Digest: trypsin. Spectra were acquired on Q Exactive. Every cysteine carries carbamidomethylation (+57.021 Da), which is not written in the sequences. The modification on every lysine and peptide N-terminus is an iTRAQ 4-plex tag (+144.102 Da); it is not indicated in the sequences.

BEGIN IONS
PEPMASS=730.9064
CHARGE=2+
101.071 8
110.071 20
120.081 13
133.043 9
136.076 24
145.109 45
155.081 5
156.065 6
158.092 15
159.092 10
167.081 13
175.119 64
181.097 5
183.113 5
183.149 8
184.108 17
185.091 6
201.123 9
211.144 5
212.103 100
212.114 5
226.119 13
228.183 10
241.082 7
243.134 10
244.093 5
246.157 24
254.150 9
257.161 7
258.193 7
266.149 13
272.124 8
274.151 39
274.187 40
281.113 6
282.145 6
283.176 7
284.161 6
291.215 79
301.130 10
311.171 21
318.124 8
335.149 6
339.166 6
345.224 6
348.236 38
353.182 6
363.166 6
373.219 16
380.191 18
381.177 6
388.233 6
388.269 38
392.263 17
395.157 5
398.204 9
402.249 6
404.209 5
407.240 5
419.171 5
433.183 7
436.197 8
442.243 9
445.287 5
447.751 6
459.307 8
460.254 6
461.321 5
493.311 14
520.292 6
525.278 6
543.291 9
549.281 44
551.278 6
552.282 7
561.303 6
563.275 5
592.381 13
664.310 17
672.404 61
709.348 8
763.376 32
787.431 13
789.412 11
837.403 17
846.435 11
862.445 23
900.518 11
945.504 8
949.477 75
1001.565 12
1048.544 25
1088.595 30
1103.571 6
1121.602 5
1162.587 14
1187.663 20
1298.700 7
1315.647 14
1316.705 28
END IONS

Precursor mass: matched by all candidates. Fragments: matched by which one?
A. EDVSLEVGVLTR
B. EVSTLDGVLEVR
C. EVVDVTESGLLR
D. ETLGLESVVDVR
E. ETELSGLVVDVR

Option B.

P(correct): 99%
Peak identities: 175.119 is y1, 274.187 is y2, 672.404 is y6, 787.431 is y7, 900.518 is y8, 1001.565 is y9, 1088.595 is y10, 1187.663 is y11, 274.151 is b1, 373.219 is b2, 460.254 is b3, 561.303 is b4, 789.412 is b6, 846.435 is b7, 945.504 is b8, 158.092 is y1-NH3, 257.161 is y2-NH3, 442.243 is b3-H2O, 543.291 is b4-H2O, 246.157 is a1, 345.224 is a2, 272.124 is int DGV, 145.109 is intact tag